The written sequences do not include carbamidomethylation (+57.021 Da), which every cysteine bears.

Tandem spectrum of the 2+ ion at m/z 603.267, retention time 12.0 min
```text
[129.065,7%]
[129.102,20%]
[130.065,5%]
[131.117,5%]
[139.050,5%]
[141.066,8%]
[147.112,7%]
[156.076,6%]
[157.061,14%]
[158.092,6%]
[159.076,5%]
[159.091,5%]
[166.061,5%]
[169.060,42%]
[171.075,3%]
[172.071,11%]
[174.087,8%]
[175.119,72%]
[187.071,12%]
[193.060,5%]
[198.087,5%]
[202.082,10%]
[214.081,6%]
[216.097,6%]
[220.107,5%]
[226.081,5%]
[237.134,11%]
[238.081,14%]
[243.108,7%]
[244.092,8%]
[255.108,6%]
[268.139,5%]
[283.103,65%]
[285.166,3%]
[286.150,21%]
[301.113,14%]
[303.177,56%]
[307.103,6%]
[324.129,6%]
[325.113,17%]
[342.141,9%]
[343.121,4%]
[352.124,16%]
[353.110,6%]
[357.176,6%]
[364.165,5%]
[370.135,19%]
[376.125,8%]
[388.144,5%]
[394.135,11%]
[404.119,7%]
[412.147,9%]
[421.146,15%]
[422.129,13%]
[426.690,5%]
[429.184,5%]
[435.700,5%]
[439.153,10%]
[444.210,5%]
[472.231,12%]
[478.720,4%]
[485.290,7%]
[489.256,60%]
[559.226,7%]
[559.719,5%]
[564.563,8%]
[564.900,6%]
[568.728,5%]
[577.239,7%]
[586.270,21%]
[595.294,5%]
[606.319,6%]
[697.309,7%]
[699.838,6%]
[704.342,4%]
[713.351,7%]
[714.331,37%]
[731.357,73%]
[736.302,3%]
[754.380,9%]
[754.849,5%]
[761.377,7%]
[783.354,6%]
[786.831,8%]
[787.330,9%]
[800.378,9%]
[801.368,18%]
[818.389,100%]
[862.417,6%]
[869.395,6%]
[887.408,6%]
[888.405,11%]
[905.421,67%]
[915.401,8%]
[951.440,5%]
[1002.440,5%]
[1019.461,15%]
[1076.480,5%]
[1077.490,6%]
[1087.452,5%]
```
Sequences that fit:
- EGNSSQNWQR (99%)
Formula: C48H72N18O19
Share of listed intensity explained: 63%
Backbone bonds with an ion: 8 of 9
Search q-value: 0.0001
Neutral mass: 1204.519 Da
Residues the ladder does not order: Q6-N7
Peak assignments:
- 158.092: y1-NH3
- 159.076: a2
- 159.091: immonium W
- 169.060: b2-H2O
- 172.071: GN internal
- 174.087: NS-CO internal
- 175.119: y1
- 187.071: b2
- 198.087: SQ-H2O internal
- 202.082: NS internal
- 216.097: SQ internal
- 243.108: QN internal
- 283.103: b3-H2O
- 285.166: y2-H2O
- 286.150: y2-NH3
- 301.113: b3
- 303.177: y2
- 370.135: b4-H2O
- 388.144: b4
- 429.184: QNW internal
- 444.210: y7-H2O^2+
- 472.231: y3-NH3
- 489.256: y3
- 586.270: y4-NH3
- 714.331: y5-NH3
- 731.357: y5
- 800.378: y6-H2O
- 801.368: y6-NH3
- 818.389: y6
- 887.408: y7-H2O
- 905.421: y7
- 1002.440: y8-NH3
- 1019.461: y8
- 1076.480: y9
- 1077.490: y9 isotope

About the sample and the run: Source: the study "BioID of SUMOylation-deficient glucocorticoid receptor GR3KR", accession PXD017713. Organism: Homo sapiens. Recorded for this sample: strain: Flp-In 293 T-REx; material: cells; genotype: BirA*-GR3KR SUMOylation-deficient glucocorticoid receptor (K277,293,703R), tetracycline-inducible; treatment: dexamethasone; time: 6 h; extract: Strep-Tactin biotin pull-down. Protease used: trypsin. Fragmentation by HCD; spectra measured on LTQ Orbitrap Elite.